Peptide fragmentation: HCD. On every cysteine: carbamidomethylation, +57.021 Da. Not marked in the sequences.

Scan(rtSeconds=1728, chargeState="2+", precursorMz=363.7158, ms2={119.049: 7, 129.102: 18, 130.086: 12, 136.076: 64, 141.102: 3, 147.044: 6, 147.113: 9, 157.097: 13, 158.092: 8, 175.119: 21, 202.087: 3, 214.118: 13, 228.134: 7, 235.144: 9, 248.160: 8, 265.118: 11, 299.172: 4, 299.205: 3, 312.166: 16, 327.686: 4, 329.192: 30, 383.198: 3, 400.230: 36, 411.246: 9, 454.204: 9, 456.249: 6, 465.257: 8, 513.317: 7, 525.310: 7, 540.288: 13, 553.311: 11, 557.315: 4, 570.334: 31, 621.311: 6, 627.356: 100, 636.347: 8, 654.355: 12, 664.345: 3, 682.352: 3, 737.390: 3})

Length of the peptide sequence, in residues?
Length: 8 residues.

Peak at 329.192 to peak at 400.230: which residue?
The gap amounts to 71.038; the matching residue is alanine (A) at residue mass 71.037.

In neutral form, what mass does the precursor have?
With 1.00728 as the proton mass, (m/z − 1.00728) × 2 = 725.417 Da.

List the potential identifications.
VGGLAPGR (99%)

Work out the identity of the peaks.
129.102 a2 | 157.097 b2 | 158.092 y1-NH3 | 175.119 y1 | 214.118 b3 | 228.134 int GGL | 299.172 int GGLA | 312.166 y3-NH3 | 329.192 y3 | 400.230 y4 | 513.317 y5 | 553.311 y6-NH3 | 570.334 y6 | 627.356 y7